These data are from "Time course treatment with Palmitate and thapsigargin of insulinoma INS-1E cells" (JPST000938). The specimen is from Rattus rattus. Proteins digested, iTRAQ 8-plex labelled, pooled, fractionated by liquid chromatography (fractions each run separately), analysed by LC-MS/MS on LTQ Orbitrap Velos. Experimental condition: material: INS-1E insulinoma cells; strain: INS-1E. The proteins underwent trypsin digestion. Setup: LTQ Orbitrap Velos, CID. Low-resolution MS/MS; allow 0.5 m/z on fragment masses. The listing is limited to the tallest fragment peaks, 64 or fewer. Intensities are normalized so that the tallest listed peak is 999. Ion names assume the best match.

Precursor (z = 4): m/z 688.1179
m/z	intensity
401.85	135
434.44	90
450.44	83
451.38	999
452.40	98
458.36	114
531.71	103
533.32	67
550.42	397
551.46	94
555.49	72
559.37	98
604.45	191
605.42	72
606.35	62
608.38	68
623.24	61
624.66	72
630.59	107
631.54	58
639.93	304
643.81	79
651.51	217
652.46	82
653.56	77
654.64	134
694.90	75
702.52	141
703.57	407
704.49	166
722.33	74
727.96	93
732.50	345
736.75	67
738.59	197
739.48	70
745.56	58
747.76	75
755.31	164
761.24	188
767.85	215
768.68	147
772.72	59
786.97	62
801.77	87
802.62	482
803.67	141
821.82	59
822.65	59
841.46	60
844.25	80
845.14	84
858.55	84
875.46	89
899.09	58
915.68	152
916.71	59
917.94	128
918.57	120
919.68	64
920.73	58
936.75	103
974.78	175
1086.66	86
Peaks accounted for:
451.38  y1
550.42  y2
651.51  y3
738.59  y4
608.38  y8^2+
786.97  y12^2+
917.94  y14^2+
974.78  y15^2+
533.32  b2
604.45  b3
703.57  b4
802.62  b5
915.68  b6
639.93  b9^2+
732.50  b11^2+
841.46  b13^2+
899.09  b14^2+
452.40  y1 isotope
551.46  y2 isotope
605.42  b3 isotope
652.46  y3 isotope
704.49  b4 isotope
739.48  y4 isotope
803.67  b5 isotope
916.71  b6 isotope
Putative peptide: [+304.2054]-EVAVVLM[+15.9949]DTQGAFDSQSTVK[+304.2054], 99%
Elemental formula: C105[13C]14H197N29[15N]2O40S
Monoisotopic mass: 2748.4465 Da
Matched intensity: 58%
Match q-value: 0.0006
Precursor neutral mass: 2748.442 Da
Order taken from the database: E1-V2, M7-D8, Q10-G11, S15-Q16